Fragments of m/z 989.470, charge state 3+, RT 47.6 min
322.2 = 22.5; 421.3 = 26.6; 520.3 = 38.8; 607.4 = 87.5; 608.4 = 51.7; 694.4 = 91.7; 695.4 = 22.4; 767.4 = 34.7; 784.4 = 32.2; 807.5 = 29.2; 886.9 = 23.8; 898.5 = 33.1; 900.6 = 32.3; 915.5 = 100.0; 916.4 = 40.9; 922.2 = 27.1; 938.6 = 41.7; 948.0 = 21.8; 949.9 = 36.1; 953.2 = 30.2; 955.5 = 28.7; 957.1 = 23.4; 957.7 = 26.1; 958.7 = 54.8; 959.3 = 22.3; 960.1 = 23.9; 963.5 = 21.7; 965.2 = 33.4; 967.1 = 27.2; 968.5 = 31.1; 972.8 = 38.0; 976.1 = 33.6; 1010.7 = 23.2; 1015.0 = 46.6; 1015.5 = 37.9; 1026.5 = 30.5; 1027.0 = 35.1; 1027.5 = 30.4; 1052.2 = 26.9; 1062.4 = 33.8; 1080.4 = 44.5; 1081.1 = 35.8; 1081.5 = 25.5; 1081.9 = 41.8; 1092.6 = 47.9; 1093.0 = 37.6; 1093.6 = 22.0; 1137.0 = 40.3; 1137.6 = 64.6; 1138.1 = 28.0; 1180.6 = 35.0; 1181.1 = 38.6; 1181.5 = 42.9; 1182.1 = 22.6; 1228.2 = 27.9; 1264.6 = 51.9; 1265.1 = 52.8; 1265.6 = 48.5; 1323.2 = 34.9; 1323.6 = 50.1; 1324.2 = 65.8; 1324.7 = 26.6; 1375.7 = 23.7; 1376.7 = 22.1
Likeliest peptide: AEDVVGNVMPDDMVGELDAAMLSSVVFR (confidence 0.90)
Modifications: none | Monoisotopic mass: 2965.3871 Da | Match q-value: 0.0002 | Protein: histidine kinase (Blon_1774, B7GTE0) | Protein's organism: Bifidobacterium longum | Observed mass: 2965.388 Da | Order not fixed by the main ion series: A1-V8, P10-A20, F27-R28
Fragment assignments: 915.5 (b9), 694.4 (y6), 607.4 (y5), 1264.6 (b25-H2O 2+), 1015.0 (b20 2+), 1080.4 (b21 2+ or y10), 938.6 (y8), 916.4 (b9 isotope), 1137.0 (b22 2+), 520.3 (y4), 1180.6 (b23 2+), 1323.2 (b26 2+), 898.5 (b9-NH3), 784.4 (b8), 1026.5 (y19 2+), 807.5 (y7), 421.3 (y3), 322.2 (y2), 695.4 (y6 isotope)

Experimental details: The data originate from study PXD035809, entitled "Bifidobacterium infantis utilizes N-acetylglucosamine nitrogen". The study covers Bifidobacterium longum subsp. infantis and Bifidobacterium longum subsp. infantis ATCC 15697 = JCM 1222 = DSM 20088. Sample conditions: strain: ATCC 15697 (UMA 272); material: cells; medium: modified MRS with L-cysteine 0.03% only; time: mid-exponential phase. The protein sample was treated with trypsin for digestion. Instrument of acquisition: Orbitrap Fusion. Fragment tolerance: 0.5 m/z.